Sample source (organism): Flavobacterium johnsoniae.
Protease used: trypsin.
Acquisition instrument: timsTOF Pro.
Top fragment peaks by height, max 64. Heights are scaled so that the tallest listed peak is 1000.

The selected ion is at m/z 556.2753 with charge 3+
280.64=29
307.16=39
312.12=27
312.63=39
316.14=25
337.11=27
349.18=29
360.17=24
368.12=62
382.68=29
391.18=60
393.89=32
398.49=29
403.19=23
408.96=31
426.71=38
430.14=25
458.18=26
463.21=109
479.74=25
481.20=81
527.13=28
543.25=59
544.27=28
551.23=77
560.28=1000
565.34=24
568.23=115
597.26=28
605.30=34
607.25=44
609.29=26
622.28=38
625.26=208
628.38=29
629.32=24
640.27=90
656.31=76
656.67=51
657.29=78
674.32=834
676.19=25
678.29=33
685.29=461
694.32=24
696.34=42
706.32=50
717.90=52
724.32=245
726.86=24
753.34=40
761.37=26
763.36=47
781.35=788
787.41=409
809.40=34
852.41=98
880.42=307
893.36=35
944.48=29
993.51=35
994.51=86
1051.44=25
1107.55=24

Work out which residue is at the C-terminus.
Residue: arginine (R).

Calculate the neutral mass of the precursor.
1665.804 Da; that is (m/z − 1.00728) times 3.

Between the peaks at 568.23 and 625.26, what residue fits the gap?
Subtraction gives 57.03, which matches the residue mass of glycine (G) (57.02).

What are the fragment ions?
{"349.18": "y3", "560.28": "y5", "280.64": "y5++", "674.32": "y6", "787.41": "y7", "368.12": "b3", "481.20": "b4", "568.23": "b5", "625.26": "b6", "724.32": "b7", "781.35": "b8", "391.18": "b8++", "880.42": "b9", "993.51": "b10", "1107.55": "b11", "543.25": "y5-NH3", "656.31": "y6-H2O", "657.29": "y6-NH3", "607.25": "b6-H2O", "706.32": "b7-H2O", "597.26": "a6", "696.34": "a7"}

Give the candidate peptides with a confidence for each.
{"DHDLSGVGVINPNSSR": "firm"}